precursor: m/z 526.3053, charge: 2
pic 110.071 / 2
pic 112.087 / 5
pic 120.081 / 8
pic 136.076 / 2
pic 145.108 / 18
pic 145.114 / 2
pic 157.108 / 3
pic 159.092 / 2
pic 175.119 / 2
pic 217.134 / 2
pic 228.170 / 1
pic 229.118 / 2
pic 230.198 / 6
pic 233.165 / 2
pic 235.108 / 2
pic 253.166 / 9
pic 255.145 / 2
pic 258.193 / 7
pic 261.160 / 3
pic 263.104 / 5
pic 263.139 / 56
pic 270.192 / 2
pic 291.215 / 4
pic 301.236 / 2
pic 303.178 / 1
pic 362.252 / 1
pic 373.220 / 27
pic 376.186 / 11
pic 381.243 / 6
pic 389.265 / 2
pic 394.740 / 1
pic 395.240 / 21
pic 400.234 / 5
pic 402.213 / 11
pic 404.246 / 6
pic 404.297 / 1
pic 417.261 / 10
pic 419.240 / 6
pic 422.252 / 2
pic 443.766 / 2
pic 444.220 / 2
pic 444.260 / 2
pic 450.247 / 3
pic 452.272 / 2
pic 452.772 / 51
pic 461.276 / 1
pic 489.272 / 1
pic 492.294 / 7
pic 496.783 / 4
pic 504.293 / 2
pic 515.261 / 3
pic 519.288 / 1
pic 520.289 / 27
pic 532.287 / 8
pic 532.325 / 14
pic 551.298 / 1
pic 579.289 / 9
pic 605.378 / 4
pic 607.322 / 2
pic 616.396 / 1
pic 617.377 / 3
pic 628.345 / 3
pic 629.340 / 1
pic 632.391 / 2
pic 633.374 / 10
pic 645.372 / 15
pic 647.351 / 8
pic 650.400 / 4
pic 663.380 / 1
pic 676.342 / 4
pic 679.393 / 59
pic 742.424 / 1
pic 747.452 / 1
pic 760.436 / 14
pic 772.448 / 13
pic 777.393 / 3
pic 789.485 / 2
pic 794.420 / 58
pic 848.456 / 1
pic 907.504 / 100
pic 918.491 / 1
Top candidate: (+144.10)-LDFLRPF (confidence 99%)
Modifications: an iTRAQ 4-plex tag on the N-terminus
Calculated mass: 1050.5984 Da
Precursor error: -2.2 ppm
Bonds covered: 6 of 6
Protein: Proteasome subunit beta type-7 (Psmb7, P70195)
Measured neutral mass: 1050.596 Da
Specificity: one end was not made by the enzyme
Matched peaks: 112.087 is immonium R-17; 120.081 is immonium F; 145.108 is cleaved tag; 230.198 is a1; 233.165 is int FL-28; 235.108 is int DF-28; 258.193 is b1; 261.160 is int FL; 263.104 is int DF; 263.139 is y2; 270.192 is int LR; 373.220 is b2; 376.186 is int DFL; 395.240 is b5^2; 402.213 is y3-17; 417.261 is int FLR; 419.240 is y3; 443.766 is b6^2; 492.294 is a3; 520.289 is b3; 532.287 is int DFLR; 532.325 is y4; 605.378 is a4; 633.374 is b4; 679.393 is y5; 772.448 is b5-17; 777.393 is y6-17; 794.420 is y6

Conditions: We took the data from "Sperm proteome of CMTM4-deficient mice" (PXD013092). Derived from Mus musculus. Enzyme used for proteolysis: trypsin. Instrument = Q Exactive.